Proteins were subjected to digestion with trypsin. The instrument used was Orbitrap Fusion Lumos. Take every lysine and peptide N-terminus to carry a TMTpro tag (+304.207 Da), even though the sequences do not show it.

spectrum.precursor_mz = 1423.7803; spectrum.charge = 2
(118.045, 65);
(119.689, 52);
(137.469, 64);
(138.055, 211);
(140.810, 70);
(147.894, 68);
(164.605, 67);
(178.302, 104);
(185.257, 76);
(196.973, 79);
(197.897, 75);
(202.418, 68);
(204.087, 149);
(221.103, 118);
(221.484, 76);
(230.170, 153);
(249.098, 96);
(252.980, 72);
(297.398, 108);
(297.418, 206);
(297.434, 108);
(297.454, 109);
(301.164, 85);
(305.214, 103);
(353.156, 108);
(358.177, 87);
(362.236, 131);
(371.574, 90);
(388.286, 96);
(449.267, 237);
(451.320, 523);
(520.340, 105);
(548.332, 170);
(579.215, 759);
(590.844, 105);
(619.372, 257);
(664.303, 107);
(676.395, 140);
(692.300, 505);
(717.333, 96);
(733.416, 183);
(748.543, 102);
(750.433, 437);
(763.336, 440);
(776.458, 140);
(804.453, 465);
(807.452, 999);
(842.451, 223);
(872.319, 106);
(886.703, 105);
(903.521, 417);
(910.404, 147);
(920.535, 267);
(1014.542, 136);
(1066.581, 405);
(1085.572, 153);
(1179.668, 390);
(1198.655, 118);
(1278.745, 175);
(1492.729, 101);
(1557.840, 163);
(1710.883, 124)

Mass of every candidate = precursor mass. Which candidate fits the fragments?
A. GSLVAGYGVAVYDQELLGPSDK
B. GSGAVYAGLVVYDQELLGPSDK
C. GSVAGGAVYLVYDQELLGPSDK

Result: C, GSVAGGAVYLVYDQELLGPSDK.

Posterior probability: 99%
Ions assigned: {"y1": 451.320, "y4": 750.433, "y5": 807.452, "y6": 920.535, "b1": 362.236, "b2": 449.267, "b3": 548.332, "b4": 619.372, "b5": 676.395, "b6": 733.416, "b7": 804.453, "b8": 903.521, "b9": 1066.581, "b10": 1179.668, "b11": 1278.745, "a3": 520.340, "a7": 776.458, "tag ion": 305.214}